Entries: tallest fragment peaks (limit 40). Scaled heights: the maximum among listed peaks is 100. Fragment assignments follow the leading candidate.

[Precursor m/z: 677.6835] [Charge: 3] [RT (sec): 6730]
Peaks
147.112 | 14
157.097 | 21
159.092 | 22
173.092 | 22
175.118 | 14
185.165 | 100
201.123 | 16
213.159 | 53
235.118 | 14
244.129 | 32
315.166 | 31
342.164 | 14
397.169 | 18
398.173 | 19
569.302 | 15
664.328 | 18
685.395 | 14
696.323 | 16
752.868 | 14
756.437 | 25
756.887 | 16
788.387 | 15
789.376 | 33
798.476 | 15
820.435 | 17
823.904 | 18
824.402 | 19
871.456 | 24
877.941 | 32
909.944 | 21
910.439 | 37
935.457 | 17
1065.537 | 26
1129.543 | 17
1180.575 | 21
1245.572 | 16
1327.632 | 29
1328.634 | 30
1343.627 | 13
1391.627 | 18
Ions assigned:
- 175.118: y1 +R
- 820.435: y7
- 935.457: y8 +D
- 1129.543: y10 +GH
- 1391.627: y12 +FD
- 696.323: y12(2+)
- 752.868: y13(2+) +L
- 788.387: y14(2+) +A
- 823.904: y15(2+) +A
- 909.944: y17(2+) +TA
- 213.159: b2 +IV
- 685.395: y6-CH4SO
- 756.437: y7-CH4SO
- 1180.575: y11-CH4SO
- 1327.632: y12-CH4SO
- 664.328: y12-CH4SO(2+)
- 877.941: y17-CH4SO(2+)
- 185.165: a2
- 244.129: internal TAA
- 315.166: internal SIN
- 824.402: y15(2+) isotope
- 910.439: y17(2+) isotope
- 1328.634: y12-CH4SO isotope
Candidate: IVTAAALFDGHDASINIM[+15.9949]R
Match probability: 99%
PTMs: oxidation on M18 | Molecular formula: C88H143N25O28S | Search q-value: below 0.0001 | Taxon: Bdellovibrio bacteriovorus

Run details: Sample conditions: organism: Bdellovibrio bacteriovorus; material: cells; extract: whole cell extract; method: Q Exactive, HCD, 120 min gradient. The digesting enzyme was trypsin. Method used for fragmentation: HCD.